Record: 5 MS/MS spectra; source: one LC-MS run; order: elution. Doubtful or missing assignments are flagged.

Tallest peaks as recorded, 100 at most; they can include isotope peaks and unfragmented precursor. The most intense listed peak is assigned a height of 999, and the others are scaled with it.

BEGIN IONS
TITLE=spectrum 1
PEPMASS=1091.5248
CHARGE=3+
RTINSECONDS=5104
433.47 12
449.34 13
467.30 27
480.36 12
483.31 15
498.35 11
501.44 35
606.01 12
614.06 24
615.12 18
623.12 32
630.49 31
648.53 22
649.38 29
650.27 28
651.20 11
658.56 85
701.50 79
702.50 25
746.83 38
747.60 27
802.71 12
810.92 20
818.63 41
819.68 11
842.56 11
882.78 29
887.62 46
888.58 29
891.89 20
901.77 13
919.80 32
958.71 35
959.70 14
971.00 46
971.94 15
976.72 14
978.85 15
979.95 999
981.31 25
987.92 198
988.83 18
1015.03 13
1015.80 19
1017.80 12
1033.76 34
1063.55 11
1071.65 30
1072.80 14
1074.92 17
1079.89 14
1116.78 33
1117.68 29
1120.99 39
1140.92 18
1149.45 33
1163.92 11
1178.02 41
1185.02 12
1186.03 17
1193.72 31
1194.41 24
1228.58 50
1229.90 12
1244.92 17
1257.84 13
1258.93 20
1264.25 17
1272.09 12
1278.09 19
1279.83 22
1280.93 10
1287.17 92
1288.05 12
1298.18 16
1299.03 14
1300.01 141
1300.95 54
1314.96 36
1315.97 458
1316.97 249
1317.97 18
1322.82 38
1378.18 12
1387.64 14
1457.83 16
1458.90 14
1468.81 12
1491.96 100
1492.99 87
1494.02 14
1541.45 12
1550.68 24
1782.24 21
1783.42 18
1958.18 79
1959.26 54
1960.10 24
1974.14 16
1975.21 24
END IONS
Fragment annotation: no ion series assigned
Plausible peptides: no peptide assigned

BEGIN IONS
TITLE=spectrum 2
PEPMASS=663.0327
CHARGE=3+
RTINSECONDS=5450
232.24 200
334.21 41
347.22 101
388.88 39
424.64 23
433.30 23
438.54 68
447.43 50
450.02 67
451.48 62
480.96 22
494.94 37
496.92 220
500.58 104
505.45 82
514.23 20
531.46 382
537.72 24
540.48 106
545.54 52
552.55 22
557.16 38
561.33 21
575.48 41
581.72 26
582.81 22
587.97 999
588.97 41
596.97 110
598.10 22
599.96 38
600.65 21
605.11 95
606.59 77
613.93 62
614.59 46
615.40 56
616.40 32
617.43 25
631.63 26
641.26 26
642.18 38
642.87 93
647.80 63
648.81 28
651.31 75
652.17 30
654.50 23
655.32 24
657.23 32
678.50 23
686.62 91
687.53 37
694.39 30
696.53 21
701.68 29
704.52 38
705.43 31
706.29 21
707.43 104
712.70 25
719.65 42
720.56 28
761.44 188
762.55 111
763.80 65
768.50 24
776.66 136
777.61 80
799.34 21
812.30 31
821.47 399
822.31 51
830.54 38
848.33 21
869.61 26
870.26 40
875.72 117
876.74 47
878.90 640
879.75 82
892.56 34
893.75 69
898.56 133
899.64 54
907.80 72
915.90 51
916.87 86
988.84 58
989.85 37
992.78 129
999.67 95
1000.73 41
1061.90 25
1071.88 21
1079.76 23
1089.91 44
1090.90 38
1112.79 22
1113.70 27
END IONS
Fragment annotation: y2 +GR = 232.24 | y3 +N(deam) = 347.22 | y5 +LD = 575.48 | y6 +E = 704.52 | y7 +G = 761.44 | y8 +H = 898.56 | y9 +T = 999.67 | y9++ = 500.58 | b4 = 719.65 | b5 +G = 776.66 | b6 +V = 875.72 | b7 +L = 988.84 | b8 +T = 1089.91 | b10++ +HG = 642.87 | b14++ = 878.90 | b9-H2O++ = 605.11 | y7 iso1 = 762.55 | b5 iso1 = 777.61 | b6 iso1 = 876.74 | y8 iso1 = 899.64 | b7 iso1 = 989.85 | y9 iso1 = 1000.73 | b8 iso1 = 1090.90
Plausible peptides:
1. (tmtpro)-STLLGVLTHGELDN(deam)GR, high
Molecular formula: C79[13C]7H144N22[15N]2O29
Error: +2.8 ppm
Explained intensity: 33%
Cleavages seen: 10 of 15
From protein: GTP-binding protein 1 (GTPBP1, O00178)

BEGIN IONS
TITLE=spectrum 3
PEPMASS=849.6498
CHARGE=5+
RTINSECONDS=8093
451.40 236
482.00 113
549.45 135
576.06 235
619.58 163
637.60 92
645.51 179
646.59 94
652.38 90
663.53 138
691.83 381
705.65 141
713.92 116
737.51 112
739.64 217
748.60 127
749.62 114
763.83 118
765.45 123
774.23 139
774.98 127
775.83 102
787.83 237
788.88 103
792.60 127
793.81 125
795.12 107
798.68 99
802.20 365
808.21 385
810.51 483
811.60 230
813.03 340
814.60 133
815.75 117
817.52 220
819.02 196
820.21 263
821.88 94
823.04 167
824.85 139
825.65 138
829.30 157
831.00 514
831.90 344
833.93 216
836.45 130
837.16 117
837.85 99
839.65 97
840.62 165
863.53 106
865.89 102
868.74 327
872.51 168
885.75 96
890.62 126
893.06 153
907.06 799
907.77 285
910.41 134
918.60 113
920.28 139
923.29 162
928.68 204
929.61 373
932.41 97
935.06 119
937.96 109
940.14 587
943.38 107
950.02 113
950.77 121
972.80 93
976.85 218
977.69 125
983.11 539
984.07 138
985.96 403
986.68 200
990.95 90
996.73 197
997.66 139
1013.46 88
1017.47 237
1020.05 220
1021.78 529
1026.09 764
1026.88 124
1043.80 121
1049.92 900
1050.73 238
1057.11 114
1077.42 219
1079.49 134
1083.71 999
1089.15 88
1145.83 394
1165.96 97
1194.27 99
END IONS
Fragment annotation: y10++ = 808.21 | y14+++ = 802.20 | y15+++ +S = 831.00 | y16+++ +L = 868.74 | y17+++ +D = 907.06 | y18+++ +V = 940.14 | y19+++ +E = 983.11 | y20+++ +E = 1026.09 | y21+++ +A = 1049.92 | b5 = 810.51 | b5 iso1 = 811.60
Plausible peptides:
1. (tmtpro)-AEASFWTAEEVDLSK(tmtpro)DIQHWESLK(tmtpro)PEER via the M+1 peak, very high
Molecular formula: C172[13C]21H295N41[15N]6O59
Explained intensity: 28%
Cleavages seen: 10 of 27
From protein: Ribonucleoside-diphosphate reductase subunit M2 (RRM2, P31350)

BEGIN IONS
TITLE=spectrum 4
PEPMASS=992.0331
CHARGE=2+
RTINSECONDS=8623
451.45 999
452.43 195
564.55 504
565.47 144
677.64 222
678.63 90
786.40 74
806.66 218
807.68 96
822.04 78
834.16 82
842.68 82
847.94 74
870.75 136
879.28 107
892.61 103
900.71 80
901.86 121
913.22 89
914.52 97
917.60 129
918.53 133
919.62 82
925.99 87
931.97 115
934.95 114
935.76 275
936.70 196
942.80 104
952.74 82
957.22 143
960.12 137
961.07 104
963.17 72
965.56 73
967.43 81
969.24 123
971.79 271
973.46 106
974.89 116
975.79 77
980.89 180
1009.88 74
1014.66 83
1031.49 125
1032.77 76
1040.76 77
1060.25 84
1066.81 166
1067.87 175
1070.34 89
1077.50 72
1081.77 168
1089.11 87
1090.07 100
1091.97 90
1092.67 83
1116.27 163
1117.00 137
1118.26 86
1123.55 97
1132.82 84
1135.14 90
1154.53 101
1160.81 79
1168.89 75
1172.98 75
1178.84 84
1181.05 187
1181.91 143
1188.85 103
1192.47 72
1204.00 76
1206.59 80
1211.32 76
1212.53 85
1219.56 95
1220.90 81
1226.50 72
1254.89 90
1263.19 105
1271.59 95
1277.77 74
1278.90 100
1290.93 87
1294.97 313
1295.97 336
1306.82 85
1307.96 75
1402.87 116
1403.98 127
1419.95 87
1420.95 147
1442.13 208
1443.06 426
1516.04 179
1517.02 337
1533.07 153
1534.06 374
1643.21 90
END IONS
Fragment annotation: y1 +K(tmtpro) = 451.45 | y2 +I = 564.55 | y3 +L = 677.64 | y4 +E = 806.66 | y5 +E = 935.76 | y6 +M = 1066.81 | y8 +NN = 1294.97 | b8 = 917.60 | b11 +MEE = 1306.82 | b12 +L = 1419.95 | y8-NH3 = 1277.77 | b8-NH3 = 900.71 | b10-NH3 = 1160.81 | b12-NH3 = 1402.87 | y1 iso1 = 452.43 | y2 iso1 = 565.47 | y3 iso1 = 678.63 | y4 iso1 = 807.68 | y5 iso1 = 936.70 | b11 iso1 = 1307.96 | b12-NH3 iso1 = 1403.98
Plausible peptides:
1. NLNSLFNNMEELIK(tmtpro), very high
Molecular formula: C81[13C]7H144N20[15N]2O27S
Error: +2.5 ppm
Explained intensity: 31%
Cleavages seen: 7 of 13
From protein: Kinesin-like protein KIF11 (KIF11, P52732)

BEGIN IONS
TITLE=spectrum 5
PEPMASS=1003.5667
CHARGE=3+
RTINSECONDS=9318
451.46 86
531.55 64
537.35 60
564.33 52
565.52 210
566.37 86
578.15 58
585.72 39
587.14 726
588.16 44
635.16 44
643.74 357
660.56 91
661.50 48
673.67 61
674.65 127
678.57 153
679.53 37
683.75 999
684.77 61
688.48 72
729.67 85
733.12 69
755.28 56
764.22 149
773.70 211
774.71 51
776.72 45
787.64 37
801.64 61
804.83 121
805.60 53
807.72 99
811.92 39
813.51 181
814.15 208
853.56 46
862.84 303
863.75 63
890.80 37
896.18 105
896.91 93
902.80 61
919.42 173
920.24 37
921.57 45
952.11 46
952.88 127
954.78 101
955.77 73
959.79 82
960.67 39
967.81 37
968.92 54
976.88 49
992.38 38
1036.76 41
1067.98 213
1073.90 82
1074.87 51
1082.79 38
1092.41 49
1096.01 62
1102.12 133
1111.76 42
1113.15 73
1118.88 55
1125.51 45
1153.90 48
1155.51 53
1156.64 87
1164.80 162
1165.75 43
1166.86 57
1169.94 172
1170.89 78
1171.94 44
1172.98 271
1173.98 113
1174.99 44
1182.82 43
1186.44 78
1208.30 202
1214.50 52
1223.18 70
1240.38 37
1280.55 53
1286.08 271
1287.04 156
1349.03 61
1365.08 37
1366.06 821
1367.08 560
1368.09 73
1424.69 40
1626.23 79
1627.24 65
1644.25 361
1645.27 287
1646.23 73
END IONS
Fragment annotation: y1 +K(tmtpro) = 451.46 | y2 +N = 565.52 | y3 +I = 678.57 | y4 +E = 807.72 | y5 +F = 954.78 | y6 +Q = 1082.79 | y7 +S = 1169.94 | y9 +PV = 1366.06 | y9++ = 683.75 | y11++ +SV = 776.72 | y13++ +N(deam)G = 862.84 | y14++ +L = 919.42 | y15++ +V = 968.92 | y18++ +GEN = 1118.88 | b2 +(tmtpro)-LI = 531.55 | b3 +E = 660.56 | b4 +I = 773.70 | b6 +GE = 959.79 | b7 +N = 1073.90 | b8 +V = 1172.98 | b8++ = 587.14 | b9 +L = 1286.08 | b11++ +N(deam)G = 729.67 | b13 +SV = 1644.25 | y9-NH3 = 1349.03 | b12-H2O++ = 764.22 | y2 iso1 = 566.37 | b3 iso1 = 661.50 | y3 iso1 = 679.53 | b4 iso1 = 774.71 | y5 iso1 = 955.77 | b6 iso1 = 960.67 | b7 iso1 = 1074.87 | y7 iso1 = 1170.89 | b8 iso1 = 1173.98 | b9 iso1 = 1287.04 | y9 iso1 = 1367.08 | b13 iso1 = 1645.27
Plausible peptides:
1. (tmtpro)-LIEIGENVLN(deam)GSVPVSQFEINK(tmtpro), high
Molecular formula: C123[13C]14H224N28[15N]4O42
Error: +1.9 ppm
Explained intensity: 61%
Cleavages seen: 16 of 21
From protein: DNA polymerase alpha catalytic subunit (POLA1, P09884)

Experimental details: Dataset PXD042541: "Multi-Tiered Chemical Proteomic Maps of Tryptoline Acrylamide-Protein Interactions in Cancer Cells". In terms of species, the sample is from Homo sapiens. Experimental condition: strain: Ramos; material: cells. The peptides come from proteins digested with trypsin. The technique used to fragment the peptides was CID. Fragment tolerance: 0.5 m/z.